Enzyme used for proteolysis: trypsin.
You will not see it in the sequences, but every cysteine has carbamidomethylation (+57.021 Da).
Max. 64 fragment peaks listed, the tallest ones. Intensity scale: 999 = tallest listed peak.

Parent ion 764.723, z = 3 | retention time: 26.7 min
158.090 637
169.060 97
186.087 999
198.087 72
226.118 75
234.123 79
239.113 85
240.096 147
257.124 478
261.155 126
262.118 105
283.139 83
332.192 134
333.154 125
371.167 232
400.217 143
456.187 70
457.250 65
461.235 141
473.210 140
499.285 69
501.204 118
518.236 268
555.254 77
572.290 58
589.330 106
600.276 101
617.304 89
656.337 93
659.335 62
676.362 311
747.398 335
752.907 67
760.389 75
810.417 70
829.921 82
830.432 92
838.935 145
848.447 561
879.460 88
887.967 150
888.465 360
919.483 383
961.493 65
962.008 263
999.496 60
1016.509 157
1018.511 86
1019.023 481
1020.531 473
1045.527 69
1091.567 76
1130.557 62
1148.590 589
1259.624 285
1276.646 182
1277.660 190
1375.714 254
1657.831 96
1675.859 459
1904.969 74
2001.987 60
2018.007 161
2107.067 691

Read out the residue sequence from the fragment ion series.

The precursor at m/z 764.723, charge 3+, has a neutral mass of 2291.147 Da.

Start at 19.018 (water plus a proton) and follow the y series from the C-terminus:
y2 261.155: +242.137 = a gap that fits E + L/I, or K + N (order open)
y3 332.192: +71.037 = A
y4 461.235: +129.043 = E
y5 589.330: +128.095 = K
y6 676.362: +87.032 = S
y7 747.398: +71.036 = A
y8 848.447: +101.049 = T
y9 919.483: +71.036 = A
y10 1020.531: +101.048 = T
y11 1091.567: +71.036 = A
y12 1148.590: +57.023 = G
y13 1276.646: +128.056 = Q
y14 1375.714: +99.068 = V
y ion 1675.859: +300.145 = a stretch of undetermined residues
y ion 2107.067: +431.208 = a stretch of undetermined residues
Step from the final y ion to the whole peptide (MH+): 185.09 = a gap that fits A + N, or G + Q (order open)

Here is the b series, read from the N-terminus and starting from a proton (1.007):
b2 186.087: +185.080 = a gap that fits A + N, or G + Q (order open)
b3 257.124: +71.037 = A
b4 371.167: +114.043 = N
b5 518.236: +147.069 = F
b6 617.304: +99.068 = V
b ion 1016.509: +399.205 = a stretch of undetermined residues

So far the sequence reads <gap 185.080>ANFV<gap 300.145>VQGATATASKEA<gap 242.137>, with masses in place of the unread parts.

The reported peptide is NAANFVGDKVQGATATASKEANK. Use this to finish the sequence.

185.080 Da is NA, whose residues add up to 185.080.
300.145 Da is GDK, whose residues add up to 300.143.
242.137 Da is NK, whose residues add up to 242.138.
Calculated mass 2291.151 Da; observed 2291.147 Da.

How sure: 99%
Fragment assignments:
mz,ion
186.087,b2
2107.067,y21
158.090,a2
1148.590,y12
848.447,y8
257.124,b3
1020.531,y10
1675.859,y17
919.483,y9
747.398,y7
676.362,y6
1259.624,y13-NH3
518.236,b5
1375.714,y14
371.167,b4
1277.660,y13 13C
1276.646,y13
1016.509,b10
887.967,y18++
240.096,b3-NH3
400.217,internal-VGDK
461.235,y4
332.192,y3
261.155,y2
333.154,internal-ANF
501.204,b5-NH3
589.330,y5
262.118,internal-NF
600.276,b6-NH3
169.060,b2-NH3
830.432,y8-H2O
617.304,b6
879.460,y18-NH3++
239.113,b3-H2O
829.921,y17-NH3++
234.123,internal-NF-CO
1091.567,y11
1904.969,y19-NH3
1045.527,y21-NH3++
961.493,y19++
659.335,y6-NH3
999.496,b10-NH3